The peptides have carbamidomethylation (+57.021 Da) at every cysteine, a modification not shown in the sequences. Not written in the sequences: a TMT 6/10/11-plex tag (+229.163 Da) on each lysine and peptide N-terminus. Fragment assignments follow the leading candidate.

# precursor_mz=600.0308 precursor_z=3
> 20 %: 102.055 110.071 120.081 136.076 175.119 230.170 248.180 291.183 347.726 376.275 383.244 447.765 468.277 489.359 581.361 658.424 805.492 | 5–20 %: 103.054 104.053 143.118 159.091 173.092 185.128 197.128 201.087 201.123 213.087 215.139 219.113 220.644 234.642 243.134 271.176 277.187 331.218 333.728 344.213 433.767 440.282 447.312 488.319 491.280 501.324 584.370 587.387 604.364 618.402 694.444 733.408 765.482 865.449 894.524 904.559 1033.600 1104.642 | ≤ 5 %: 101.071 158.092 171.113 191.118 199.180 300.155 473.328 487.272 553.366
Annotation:
y1 +R 175.12
y4 +SLL 488.32
y5 +V 587.39
y6 +A 658.42
y7 +F 805.49
y8 +V 904.56
y9 +E 1033.60
y10 +A 1104.64
b1 +T 331.22
b2 +H 468.28
b2²⁺ 234.64
b3 +L 581.36
b3²⁺ 291.18
b4 +L 694.44
b4²⁺ 347.73
b5 +A 765.48
b5²⁺ 383.24
b6 +E 894.52
b6²⁺ 447.77
y1-NH3 158.09
y2-NH3 271.18
a2 440.28
a3 553.37
int AV-CO 143.12
int AV 171.11
int AE-CO 173.09
int LA 185.13
int FA-CO 191.12
int AE 201.09
int SL 201.12
int FA 219.11
int AEV 300.16
imm(E) 102.06
imm(H) 110.07
imm(F) 120.08
whole tag 230.17
Suggested sequence: THLLAEVFAVSLLR
Estimated confidence: almost certain
Modified residues: only the fixed ones | Chemical formula: C81[13C]4H141N20[15N]O21 | Calculated monoisotopic mass: 1797.0715 Da | Error: -0.5 ppm | Share of listed intensity explained: 70% | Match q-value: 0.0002 | Residues whose order the peaks leave open: S11-L13

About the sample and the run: Material from Oreochromis niloticus niloticus was analysed. Sample conditions: fraction: 10. The protease used was trypsin. Instrument = Q Exactive; fragmentation = HCD.